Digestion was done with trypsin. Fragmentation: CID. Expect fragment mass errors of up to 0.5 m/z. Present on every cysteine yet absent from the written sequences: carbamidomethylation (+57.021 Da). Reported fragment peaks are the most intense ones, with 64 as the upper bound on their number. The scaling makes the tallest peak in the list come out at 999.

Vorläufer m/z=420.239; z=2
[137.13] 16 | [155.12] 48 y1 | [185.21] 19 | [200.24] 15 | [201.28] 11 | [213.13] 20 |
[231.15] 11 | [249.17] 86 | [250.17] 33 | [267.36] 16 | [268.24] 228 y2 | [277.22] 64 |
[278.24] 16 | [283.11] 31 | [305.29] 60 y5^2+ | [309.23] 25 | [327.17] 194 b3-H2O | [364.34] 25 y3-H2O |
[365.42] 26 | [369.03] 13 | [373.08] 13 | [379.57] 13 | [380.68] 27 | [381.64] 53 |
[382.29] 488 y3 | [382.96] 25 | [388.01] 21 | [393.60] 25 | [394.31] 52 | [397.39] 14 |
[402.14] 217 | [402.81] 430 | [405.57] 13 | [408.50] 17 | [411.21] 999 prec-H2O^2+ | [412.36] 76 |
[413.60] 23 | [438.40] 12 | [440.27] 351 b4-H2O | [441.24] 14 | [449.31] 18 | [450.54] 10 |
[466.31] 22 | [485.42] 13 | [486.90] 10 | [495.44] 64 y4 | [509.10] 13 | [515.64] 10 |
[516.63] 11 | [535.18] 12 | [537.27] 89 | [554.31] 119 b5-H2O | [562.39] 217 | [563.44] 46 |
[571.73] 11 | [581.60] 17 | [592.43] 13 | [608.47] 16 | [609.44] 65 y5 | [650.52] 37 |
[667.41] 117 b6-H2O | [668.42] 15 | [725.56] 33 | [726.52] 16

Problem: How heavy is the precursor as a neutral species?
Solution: Taking the proton mass 1.00728 off the m/z and then multiplying by 2 gives 838.463 Da.

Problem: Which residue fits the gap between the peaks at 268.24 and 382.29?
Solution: Observed 114.05, residue mass 114.04, matched to asparagine (N).

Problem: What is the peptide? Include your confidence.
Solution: ETNLNIK[+8.0142]
Confidence: almost certain, 99%
Next best: none in contention

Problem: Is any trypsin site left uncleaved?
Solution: None.

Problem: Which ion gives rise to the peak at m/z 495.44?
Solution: At m/z 495.44 the ion is y4, which denotes the last 4 residues (LNIK), charge 1+.

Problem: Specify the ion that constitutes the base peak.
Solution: That peak, m/z 411.21, is prec-H2O^2+: the whole peptide after loss of water.